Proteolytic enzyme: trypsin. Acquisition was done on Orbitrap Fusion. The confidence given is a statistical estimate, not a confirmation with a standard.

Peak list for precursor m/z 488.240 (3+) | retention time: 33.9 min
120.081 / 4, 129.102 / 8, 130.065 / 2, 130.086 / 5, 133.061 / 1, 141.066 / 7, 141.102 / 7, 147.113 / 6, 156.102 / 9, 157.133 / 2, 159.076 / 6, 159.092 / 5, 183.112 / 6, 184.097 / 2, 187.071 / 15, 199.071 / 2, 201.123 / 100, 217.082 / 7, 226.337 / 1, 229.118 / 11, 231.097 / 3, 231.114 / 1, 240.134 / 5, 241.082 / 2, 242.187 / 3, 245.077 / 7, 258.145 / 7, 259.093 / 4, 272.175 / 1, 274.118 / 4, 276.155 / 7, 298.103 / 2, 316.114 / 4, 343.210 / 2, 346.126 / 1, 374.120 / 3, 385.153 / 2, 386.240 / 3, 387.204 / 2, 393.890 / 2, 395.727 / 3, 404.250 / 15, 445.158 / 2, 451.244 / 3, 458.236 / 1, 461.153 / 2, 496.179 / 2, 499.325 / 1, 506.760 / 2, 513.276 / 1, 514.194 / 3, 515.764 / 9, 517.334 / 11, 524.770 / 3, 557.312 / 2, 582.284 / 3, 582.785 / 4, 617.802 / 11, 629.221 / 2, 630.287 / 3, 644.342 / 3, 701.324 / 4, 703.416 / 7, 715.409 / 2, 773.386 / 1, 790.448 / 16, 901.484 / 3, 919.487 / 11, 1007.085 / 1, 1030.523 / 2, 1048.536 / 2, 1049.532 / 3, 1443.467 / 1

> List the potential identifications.
  DIADEESWIKEK (confident)

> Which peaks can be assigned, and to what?
129.102 (y1-H2O), 130.086 (y1-NH3), 147.113 (y1), 159.076 (internal-AD-CO), 159.092 (immonium W), 187.071 (internal-AD), 199.071 (internal-ES-H2O), 201.123 (a2), 217.082 (internal-ES), 229.118 (b2), 231.097 (internal-EE-CO), 241.082 (internal-EE-H2O), 242.187 (internal-IK), 245.077 (internal-DE), 258.145 (y2-H2O), 259.093 (internal-EE), 274.118 (internal-SW), 276.155 (y2), 298.103 (internal-ADE-H2O), 316.114 (internal-ADE), 343.210 (y5-H2O^2), 346.126 (internal-EES), 374.120 (internal-DEE), 386.240 (y3-H2O), 387.204 (internal-SWI), 395.727 (y6^2), 404.250 (y3), 445.158 (internal-ADEE), 451.244 (y7-H2O^2), 461.153 (internal-DEES), 499.325 (y4-H2O), 515.764 (y8-H2O^2), 517.334 (y4), 524.770 (y8^2), 557.312 (internal-WIKE), 582.284 (y9^2), 582.785 (y9^2 M+1), 617.802 (y10^2), 703.416 (y5), 790.448 (y6), 901.484 (y7-H2O), 919.487 (y7), 1030.523 (y8-H2O), 1048.536 (y8)

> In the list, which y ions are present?
y1, y2, y3, y4, y5, y6, y7, y8, y9 and y10.

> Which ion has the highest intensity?
Ion a2 is the peak at m/z 201.123: the first 2 residues (DI), charge 1+, minus CO.